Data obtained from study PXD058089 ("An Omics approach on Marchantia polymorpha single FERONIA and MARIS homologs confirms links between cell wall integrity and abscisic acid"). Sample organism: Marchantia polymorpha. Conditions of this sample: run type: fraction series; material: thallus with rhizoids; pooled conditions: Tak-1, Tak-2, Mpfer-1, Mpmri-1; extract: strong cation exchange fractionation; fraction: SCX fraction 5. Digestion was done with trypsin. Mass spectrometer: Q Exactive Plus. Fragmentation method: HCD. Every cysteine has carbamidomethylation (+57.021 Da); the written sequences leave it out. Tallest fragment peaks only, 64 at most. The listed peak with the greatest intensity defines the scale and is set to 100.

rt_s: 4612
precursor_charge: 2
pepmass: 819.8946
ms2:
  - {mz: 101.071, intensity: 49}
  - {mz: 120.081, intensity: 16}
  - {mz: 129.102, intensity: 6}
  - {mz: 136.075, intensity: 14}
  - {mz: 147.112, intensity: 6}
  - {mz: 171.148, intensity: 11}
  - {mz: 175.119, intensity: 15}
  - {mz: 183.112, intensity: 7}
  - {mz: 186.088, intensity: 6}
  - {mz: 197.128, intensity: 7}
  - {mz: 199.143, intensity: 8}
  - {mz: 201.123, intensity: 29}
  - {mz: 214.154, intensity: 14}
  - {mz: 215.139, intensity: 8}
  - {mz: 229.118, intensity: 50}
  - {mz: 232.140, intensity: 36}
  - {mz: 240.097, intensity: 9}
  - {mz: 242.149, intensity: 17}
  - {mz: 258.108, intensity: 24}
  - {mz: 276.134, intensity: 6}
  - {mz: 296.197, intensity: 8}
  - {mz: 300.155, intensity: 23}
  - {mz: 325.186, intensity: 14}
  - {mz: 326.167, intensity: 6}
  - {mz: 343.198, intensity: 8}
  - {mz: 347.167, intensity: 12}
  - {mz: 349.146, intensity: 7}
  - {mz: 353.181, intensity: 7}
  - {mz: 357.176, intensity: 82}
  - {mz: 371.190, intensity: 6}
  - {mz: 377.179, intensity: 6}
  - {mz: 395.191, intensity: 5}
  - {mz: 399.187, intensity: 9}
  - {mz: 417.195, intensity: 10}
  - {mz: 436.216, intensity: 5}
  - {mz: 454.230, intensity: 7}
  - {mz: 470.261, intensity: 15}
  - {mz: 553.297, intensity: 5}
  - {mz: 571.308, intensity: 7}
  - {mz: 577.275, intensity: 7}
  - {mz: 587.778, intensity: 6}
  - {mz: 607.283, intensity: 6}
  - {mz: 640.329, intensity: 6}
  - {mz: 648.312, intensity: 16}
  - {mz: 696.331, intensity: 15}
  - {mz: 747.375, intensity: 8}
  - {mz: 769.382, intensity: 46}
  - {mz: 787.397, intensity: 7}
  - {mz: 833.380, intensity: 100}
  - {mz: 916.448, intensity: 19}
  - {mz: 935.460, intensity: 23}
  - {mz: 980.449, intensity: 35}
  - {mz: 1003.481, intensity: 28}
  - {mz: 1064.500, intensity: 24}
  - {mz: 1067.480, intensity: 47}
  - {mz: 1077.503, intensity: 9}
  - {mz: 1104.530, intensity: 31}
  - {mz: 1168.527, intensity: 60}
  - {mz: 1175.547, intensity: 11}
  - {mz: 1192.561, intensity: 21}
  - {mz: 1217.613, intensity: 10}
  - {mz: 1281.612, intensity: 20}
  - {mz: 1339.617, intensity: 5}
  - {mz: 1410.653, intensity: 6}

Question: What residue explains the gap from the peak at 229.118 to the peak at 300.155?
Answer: It works out to 71.037, which fits alanine (A) (residue mass 71.037).

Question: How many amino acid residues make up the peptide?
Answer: It contains 14 residues.

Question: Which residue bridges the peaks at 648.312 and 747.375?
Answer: The gap equals 99.063 and corresponds to valine (V), which has a residue mass of 99.068.

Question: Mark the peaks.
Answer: 101.071 [imm Q], 120.081 [imm F], 175.119 [y1], 201.123 [a2], 229.118 [b2], 300.155 [b3], 417.195 [ETSV internal], 577.275 [y4], 587.778 [y10-H2O++], 648.312 [y5], 747.375 [y6], 935.460 [y8], 1064.500 [y9], 1192.561 [y10], 1339.617 [y11], 1410.653 [y12]

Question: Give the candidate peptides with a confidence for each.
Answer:
1. LDAFQETSVACLER, probability 99%
Further peaks fit a co-eluting peptide: VEQLTSFPEM[+15.9949]LDGR (2+), giving 232.140 [y2], 347.167 [y3], 357.176 [b3], 470.261 [b4], 571.308 [b5], 607.283 [y5], 833.380 [y7], 980.449 [y8], 1067.480 [y9], 1168.527 [y10], 1281.612 [y11]